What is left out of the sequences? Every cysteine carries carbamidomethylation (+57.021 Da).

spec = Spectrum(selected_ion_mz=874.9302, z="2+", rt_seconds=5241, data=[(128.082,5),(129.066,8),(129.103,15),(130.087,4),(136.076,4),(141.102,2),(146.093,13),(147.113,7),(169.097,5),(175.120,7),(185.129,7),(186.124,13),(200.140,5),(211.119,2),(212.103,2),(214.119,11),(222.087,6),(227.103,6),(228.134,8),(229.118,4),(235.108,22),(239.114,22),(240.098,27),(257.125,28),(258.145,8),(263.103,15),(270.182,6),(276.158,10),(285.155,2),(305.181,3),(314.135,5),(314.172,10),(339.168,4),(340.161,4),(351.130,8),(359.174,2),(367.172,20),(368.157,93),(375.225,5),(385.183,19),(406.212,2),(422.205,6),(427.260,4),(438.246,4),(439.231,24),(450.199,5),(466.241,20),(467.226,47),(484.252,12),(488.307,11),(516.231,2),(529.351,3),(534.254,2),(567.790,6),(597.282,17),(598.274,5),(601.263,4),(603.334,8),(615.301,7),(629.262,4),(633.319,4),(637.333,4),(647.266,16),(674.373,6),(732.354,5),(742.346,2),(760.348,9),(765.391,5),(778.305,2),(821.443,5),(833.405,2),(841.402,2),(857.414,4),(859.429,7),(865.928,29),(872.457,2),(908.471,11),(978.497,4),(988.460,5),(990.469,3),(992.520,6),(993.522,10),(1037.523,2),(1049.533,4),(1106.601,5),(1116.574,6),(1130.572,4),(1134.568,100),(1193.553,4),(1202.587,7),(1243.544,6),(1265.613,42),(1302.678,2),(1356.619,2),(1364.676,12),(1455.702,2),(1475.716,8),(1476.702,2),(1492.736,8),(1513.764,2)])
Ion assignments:
- 147.113: y1
- 276.158: y2
- 375.225: y3
- 488.307: y4
- 603.334: y5
- 674.373: y6
- 821.443: y7
- 908.471: y8
- 1037.523: y9
- 1134.568: y10
- 567.790: y10^2
- 1265.613: y11
- 633.319: y11^2
- 1364.676: y12
- 1492.736: y13
- 257.125: b2
- 385.183: b3
- 484.252: b4
- 615.301: b5
- 841.402: b7
- 129.103: y1-H2O
- 130.087: y1-NH3
- 258.145: y2-H2O
- 1116.574: y10-H2O
- 1475.716: y13-NH3
- 239.114: b2-H2O
- 240.098: b2-NH3
- 367.172: b3-H2O
- 368.157: b3-NH3
- 466.241: b4-H2O
- 467.226: b4-NH3
- 597.282: b5-H2O
- 598.274: b5-NH3
- 1243.544: b11-H2O
- 1356.619: b12-H2O
- 1455.702: b13-H2O
- 865.928: p-H2O^2
- 200.140: internal-QV-CO
- 227.103: internal-PE
- 228.134: internal-QV
- 229.118: internal-DL
- 235.108: internal-SF
- 314.135: internal-PES
- 359.174: internal-QVM
- 647.266: internal-PESFAD
Match: QQQVMPESFADLVEK
Probability: 0.99
PTMs: none
Calculated mass: 1747.8451 Da
Share of listed intensity explained: 70%
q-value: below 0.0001
From protein: Probable periplasmic serine endoprotease DegP-like (Pden_1382, A1B1T9)
Position in protein: 56-70
Species: Paracoccus denitrificans
Order taken from the database: none
Likely also present: VNYEAEKETGMDGFANVQAYLDR (3+, m/z 874.07): y1 175.120, b2 214.119, y5 637.333, y6 765.391, y8 978.497, y9 1049.533

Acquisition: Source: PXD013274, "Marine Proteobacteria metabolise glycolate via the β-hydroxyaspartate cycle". The sample was prepared from Paracoccus denitrificans PD1222. Sample details: strain: PD1222; material: cells; time: mid-exponential phase; extract: SDS lysate, tryptic peptides (SP3). The peptides come from proteins digested with trypsin. Acquired on Q Exactive.